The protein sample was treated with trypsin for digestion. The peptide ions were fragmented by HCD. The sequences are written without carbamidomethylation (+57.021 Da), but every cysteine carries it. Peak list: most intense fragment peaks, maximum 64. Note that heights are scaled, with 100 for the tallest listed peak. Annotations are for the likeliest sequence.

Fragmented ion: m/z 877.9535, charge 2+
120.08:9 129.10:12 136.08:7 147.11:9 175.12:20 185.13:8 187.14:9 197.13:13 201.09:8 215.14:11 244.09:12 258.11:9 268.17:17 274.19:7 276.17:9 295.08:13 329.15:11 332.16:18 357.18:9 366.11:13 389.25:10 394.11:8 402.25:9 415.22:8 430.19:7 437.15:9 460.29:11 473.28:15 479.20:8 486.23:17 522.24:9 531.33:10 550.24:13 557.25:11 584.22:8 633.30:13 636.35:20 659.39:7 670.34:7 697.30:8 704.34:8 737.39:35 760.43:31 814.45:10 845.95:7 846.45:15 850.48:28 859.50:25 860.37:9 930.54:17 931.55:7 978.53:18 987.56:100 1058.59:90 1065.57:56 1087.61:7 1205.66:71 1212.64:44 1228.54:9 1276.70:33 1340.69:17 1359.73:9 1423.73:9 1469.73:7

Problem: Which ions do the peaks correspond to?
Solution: {"y1 +R": 175.12, "y2 +T": 276.17, "y3 +L": 389.25, "y4 +A": 460.29, "y5 +A": 531.33, "y7 +TQ": 760.43, "y8 +V": 859.50, "y9 +A": 930.54, "y10 +G": 987.56, "y11 +A": 1058.59, "y12 +F": 1205.66, "y13 +A": 1276.70, "y14 +M(+15.99)": 1423.73, "b2 +LA": 185.13, "b3 +M(+15.99)": 332.16, "b4 +M(+15.99)": 479.20, "b5 +A": 550.24, "b6 +F": 697.30, "y14-CH4SO": 1359.73, "b3-CH4SO": 268.17, "b6-CH4SO": 633.30, "b7-CH4SO": 704.34, "a5": 522.24, "p-CH4SO^2": 845.95, "internal LT-CO": 187.14, "internal LT-H2O": 197.13, "internal LT": 215.14, "internal M(+15.99)M(+15.99)": 295.08, "immonium F": 120.08}

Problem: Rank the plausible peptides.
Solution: LAM(+15.99)M(+15.99)AFAGAVTQAALTR, 0.99

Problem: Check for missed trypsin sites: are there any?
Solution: Missed sites: 0.

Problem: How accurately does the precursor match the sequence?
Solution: Referenced to the computed m/z of 877.9500, the error is +3.9 ppm.

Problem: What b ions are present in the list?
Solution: b2, b3, b4, b5 and b6.

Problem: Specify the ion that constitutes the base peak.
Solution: The peak at m/z 987.56 is the ion y10, which here means the last 10 residues (GAVTQAALTR), charge 1+.